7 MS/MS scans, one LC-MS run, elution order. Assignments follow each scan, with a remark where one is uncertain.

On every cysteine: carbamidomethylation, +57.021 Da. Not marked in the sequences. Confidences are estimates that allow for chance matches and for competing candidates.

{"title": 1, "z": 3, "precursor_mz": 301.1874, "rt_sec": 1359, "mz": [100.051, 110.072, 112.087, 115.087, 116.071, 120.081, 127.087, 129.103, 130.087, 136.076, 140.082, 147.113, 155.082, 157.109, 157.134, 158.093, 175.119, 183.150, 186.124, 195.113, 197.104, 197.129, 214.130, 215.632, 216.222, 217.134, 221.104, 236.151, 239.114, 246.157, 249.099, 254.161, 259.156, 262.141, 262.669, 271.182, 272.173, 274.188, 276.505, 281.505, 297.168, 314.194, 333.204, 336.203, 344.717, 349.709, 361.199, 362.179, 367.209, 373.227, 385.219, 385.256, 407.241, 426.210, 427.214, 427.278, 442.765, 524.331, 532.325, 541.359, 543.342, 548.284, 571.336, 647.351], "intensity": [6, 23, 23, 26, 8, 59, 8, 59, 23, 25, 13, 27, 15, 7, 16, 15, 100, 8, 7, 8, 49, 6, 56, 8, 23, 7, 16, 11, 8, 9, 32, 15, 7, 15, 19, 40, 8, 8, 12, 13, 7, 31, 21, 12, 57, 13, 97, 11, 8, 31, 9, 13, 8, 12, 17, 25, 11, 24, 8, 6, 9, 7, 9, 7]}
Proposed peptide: GRFPIRR (98%)
Modifications: none | Calculated mass: 900.5406 Da | Precursor mass error: -0.3 ppm | Share of listed intensity explained: 51% | Bonds covered: 4 of 6 | Order not fixed by the main ion series: G1-R2, P4-I5
Fragment assignments: {"175.12": "y1 +R", "541.36": "y4 +PIR", "271.18": "y4++", "344.72": "y5++ +F", "214.13": "b2 +GR", "361.20": "b3 +F", "571.34": "b5 +PI", "157.11": "y1-H2O", "158.09": "y1-NH3", "314.19": "y2-NH3", "427.28": "y3-NH3", "524.33": "y4-NH3", "262.67": "y4-NH3++", "336.20": "y5-NH3++", "197.10": "b2-NH3", "333.20": "a3", "543.34": "a5", "112.09": "immonium R-NH3", "120.08": "immonium F"}

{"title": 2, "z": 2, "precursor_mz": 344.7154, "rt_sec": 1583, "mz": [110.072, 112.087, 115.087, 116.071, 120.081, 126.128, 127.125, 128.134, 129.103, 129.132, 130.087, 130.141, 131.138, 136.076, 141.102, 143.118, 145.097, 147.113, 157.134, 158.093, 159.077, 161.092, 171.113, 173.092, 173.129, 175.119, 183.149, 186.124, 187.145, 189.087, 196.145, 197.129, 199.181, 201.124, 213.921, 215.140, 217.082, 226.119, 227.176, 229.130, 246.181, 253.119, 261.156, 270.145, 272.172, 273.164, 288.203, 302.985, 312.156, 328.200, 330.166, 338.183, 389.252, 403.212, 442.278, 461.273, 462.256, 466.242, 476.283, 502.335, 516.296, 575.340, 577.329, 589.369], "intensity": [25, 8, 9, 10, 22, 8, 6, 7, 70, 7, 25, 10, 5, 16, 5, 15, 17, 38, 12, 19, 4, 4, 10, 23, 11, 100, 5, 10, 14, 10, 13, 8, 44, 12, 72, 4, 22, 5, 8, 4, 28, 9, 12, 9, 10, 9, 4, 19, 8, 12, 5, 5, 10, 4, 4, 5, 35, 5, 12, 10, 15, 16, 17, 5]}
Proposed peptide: LLGSSVL (15%); else IIGSSVI (15%); else LIGSSVI (15%); else LLGSSVI (15%)
Fragment assignments, taking the likeliest candidate: {"462.26": "y5", "575.34": "y6 +L", "227.18": "b2 +LL", "199.18": "a2"}

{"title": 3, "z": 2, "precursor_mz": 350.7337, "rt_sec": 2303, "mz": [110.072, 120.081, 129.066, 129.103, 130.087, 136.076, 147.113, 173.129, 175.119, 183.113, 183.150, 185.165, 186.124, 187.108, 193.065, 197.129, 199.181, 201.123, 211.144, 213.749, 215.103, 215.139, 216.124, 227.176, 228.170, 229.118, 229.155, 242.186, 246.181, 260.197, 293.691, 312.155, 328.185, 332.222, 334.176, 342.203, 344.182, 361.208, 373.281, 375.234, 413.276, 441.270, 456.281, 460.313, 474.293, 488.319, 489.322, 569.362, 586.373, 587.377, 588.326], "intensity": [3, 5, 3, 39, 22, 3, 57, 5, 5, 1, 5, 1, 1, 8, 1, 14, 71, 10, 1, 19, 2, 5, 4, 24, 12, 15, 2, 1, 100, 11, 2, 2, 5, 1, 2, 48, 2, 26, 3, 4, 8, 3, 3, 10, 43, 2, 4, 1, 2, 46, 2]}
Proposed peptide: ISVVLVA (85%)
Modifications: none | Calculated mass: 699.4531 Da | Precursor mass error: -0.3 ppm | Share of listed intensity explained: 9% | Bonds covered: 2 of 6 | Taxon: Zea mays | Order not fixed by the main ion series: V3-A7
Fragment assignments: {"587.38": "y6", "201.12": "b2 +IS", "569.36": "y6-H2O", "183.11": "b2-H2O", "173.13": "a2"}

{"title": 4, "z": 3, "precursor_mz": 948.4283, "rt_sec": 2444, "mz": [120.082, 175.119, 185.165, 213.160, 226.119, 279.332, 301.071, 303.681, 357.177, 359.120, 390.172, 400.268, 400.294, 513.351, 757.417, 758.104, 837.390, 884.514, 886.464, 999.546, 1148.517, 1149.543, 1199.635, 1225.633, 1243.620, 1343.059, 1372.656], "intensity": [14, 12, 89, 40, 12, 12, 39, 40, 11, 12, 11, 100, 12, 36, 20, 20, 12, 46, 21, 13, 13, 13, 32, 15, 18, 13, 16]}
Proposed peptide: VLENDENVEEGNEEEDLEEDIPKR (90%)
Modifications: none | Calculated mass: 2842.2628 Da | Precursor mass error: +0.1 ppm | Share of listed intensity explained: 56% | Bonds covered: 9 of 23 | Taxon: Homo sapiens | Order not fixed by the main ion series: V1-L2, E3-E13, E15-D16, E19-D20, P22-K23
Fragment assignments: {"175.12": "y1 +R", "400.27": "y3 +PK", "513.35": "y4 +I", "757.42": "y6 +ED", "886.46": "y7 +E", "999.55": "y8 +L", "1243.62": "y10 +ED", "1372.66": "y11 +E", "213.16": "b2 +VL", "185.17": "a2", "357.18": "internal-LEN", "359.12": "internal-END"}

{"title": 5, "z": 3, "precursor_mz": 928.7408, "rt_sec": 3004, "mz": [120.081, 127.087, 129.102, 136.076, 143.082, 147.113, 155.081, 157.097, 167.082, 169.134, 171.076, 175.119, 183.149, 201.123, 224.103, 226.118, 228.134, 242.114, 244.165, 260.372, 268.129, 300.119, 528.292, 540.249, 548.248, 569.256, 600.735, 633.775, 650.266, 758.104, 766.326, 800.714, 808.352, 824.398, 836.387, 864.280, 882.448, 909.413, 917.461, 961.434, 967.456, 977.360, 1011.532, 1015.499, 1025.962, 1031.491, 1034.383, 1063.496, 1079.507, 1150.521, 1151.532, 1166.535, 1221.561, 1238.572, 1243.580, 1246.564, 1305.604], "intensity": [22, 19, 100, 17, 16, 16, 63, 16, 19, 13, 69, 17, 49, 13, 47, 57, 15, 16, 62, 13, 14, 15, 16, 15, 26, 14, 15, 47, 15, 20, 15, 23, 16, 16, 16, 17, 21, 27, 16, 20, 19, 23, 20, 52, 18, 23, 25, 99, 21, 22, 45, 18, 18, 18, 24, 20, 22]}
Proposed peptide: SM[+15.9949]DHFDDIGPSVVM[+15.9949]ASPGMMQSGLSR (90%)
Modifications: oxidation on M2 and oxidation on M14 | Calculated mass: 2783.2023 Da | Precursor mass error: -0.6 ppm | Share of listed intensity explained: 24% | Bonds covered: 8 of 25 | Order not fixed by the main ion series: S1-D7, P10-M14, P17-G18, M19-S25
Fragment assignments: {"175.12": "y1 +R", "909.41": "y8", "1063.50": "y10 +PG", "1150.52": "y11 +S", "1221.56": "y12 +A", "864.28": "b7", "977.36": "b8 +I", "1034.38": "b9 +G", "171.08": "b2-CH4SO", "600.74": "b11-H2O++", "650.27": "b12-H2O++", "120.08": "immonium F"}

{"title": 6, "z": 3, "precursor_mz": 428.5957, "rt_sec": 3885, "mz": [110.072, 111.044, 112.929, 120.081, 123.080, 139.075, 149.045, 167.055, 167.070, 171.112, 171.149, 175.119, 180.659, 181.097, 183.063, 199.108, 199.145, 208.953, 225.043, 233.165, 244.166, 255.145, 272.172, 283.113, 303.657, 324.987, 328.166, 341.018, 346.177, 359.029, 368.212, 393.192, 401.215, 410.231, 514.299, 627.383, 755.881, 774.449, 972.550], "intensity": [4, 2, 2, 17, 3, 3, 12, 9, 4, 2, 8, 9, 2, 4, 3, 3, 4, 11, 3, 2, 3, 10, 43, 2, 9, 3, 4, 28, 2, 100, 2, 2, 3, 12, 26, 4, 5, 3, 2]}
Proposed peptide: VVLPTFILEPR (99%)
Modifications: none | Calculated mass: 1282.7649 Da | Precursor mass error: +0.3 ppm | Share of listed intensity explained: 36% | Bonds covered: 8 of 10 | Order not fixed by the main ion series: P4-T5
Fragment assignments: {"175.12": "y1 +R", "272.17": "y2 +P", "401.22": "y3 +E", "514.30": "y4 +L", "627.38": "y5 +I", "774.45": "y6 +F", "972.55": "y8 +PT", "199.15": "b2 +VV", "255.15": "y2-NH3", "171.15": "a2", "328.17": "internal-PTF-H2O", "346.18": "internal-PTF", "120.08": "immonium F"}

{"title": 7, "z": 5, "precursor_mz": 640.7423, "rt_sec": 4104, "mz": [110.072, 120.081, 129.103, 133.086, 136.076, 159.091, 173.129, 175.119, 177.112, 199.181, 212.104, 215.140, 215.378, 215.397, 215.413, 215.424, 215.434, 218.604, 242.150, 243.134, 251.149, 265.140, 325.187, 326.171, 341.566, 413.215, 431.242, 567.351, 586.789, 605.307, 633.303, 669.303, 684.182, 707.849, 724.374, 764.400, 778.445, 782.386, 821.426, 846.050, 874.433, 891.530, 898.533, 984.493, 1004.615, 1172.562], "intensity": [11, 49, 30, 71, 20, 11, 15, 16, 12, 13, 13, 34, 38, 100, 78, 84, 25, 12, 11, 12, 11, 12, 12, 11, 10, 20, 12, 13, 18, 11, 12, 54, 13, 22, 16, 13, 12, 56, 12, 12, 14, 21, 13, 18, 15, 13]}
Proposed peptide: HLM[+15.9949]AAEIPNIKPDILIIESTYGTHIHEK (90%)
Modifications: oxidation on M3 | Calculated mass: 3198.6747 Da | Precursor mass error: +0.1 ppm | Share of listed intensity explained: 30% | Bonds covered: 9 of 27 | Taxon: Homo sapiens | Order not fixed by the main ion series: H1-L2, M3-E6, P8-I16, I17-E18, S19-T20, T23-I25, H26-K28
Fragment assignments: {"413.22": "y3 +HEK", "764.40": "y6 +THI", "821.43": "y7 +G", "984.49": "y8 +Y", "1172.56": "y10 +ST", "586.79": "y10++", "707.85": "y12++ +IE", "251.15": "b2 +HL", "669.30": "b6", "782.39": "b7 +I", "129.10": "y1-H2O", "605.31": "b6-CH4SO", "325.19": "internal-IPN", "326.17": "internal-PDI", "110.07": "immonium H", "136.08": "immonium Y"}

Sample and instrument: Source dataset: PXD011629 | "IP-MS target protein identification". Monoclonal antibodies were used to immunoprecipitate their target proteins from cell culture extracts, maize or zebrafish tissue lysates. The specific bands, identified by comparison with a negative antibody control on SDS-PAGE and Western blot, were excised and analysed by LC-MS/MS to identify the antigen. Antibody cross-linked to CNBr-activated Sepharose 4B, pull-down from membrane or nuclear extracts; target band excised from Coomassie-stained SDS-PAGE, in-gel digested; LC-MS/MS on Q Exactive or LTQ Orbitrap Velos. Sample details: material: SDS-PAGE gel band of immunoprecipitate; treatment: immunoprecipitation with monoclonal antibody; extract: antibody pull-down, in-gel digest. The proteins were cleaved with trypsin. Fragmentation | HCD.